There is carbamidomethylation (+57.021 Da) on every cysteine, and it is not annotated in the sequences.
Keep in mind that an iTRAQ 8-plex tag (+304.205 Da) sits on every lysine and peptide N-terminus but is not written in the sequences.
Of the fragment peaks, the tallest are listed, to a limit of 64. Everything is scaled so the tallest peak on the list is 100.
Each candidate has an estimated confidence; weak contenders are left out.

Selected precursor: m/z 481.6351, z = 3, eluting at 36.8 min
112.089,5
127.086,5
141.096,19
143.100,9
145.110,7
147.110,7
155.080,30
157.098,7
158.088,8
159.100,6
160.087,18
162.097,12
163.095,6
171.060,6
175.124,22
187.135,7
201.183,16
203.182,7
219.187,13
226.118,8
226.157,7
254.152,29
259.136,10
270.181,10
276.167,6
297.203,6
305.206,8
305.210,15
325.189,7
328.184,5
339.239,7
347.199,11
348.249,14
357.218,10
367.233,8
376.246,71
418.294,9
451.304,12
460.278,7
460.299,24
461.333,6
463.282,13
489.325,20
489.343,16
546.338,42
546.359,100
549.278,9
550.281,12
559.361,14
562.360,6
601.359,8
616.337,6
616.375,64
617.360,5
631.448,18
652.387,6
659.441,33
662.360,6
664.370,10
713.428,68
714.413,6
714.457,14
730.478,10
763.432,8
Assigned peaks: y2 +TR = 276.167; y3 +A = 347.199; y5 +VL = 559.361; y6 +G = 616.375; y7 +P = 713.428; y7^2+ = 357.218; b1 +A = 376.246; b2 +L = 489.325; b3 +G = 546.359; b4 +L = 659.441; b5 +A = 730.478; y2-17 = 259.136; a1 = 348.249; a2 = 461.333; internal PG-28 = 127.086; internal PG = 155.080; internal GV = 157.098; internal APG = 226.118; internal GVL = 270.181; internal APGV = 325.189; internal PGVL = 367.233; cleaved tag = 305.210
Possible peptides:
#1 ALGLAPGVLATR (high)
PTMs: only the fixed ones
Molecular formula: C58[13C]7H115N18[15N]O17
Precursor mass error: -6.1 ppm
Matched intensity: 53%
Bonds covered: 9 of 11
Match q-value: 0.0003
Source protein: Immunity-related GTPase family Q protein (Irgq, Q8VIM9)
Protein positions: 493-504
Neutral mass: 1441.883 Da

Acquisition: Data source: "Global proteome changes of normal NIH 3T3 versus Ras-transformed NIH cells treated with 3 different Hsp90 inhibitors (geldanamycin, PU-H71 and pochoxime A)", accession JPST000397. Species sampled: Mus musculus. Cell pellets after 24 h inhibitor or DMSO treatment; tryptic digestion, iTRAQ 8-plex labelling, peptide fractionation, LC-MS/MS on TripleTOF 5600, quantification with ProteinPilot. Experimental condition: material: cultured fibroblast cells; time: 24 h treatment; medium: DMEM with 10% fetal bovine serum; mixed in run: normal NIH-3T3 and Ras-transformed NIH-3T3 cells treated with vehicle (DMSO), geldanamycin, PU-H71 or pochoxime A. Proteolysis: trypsin. Source instrument: TripleTOF 5600.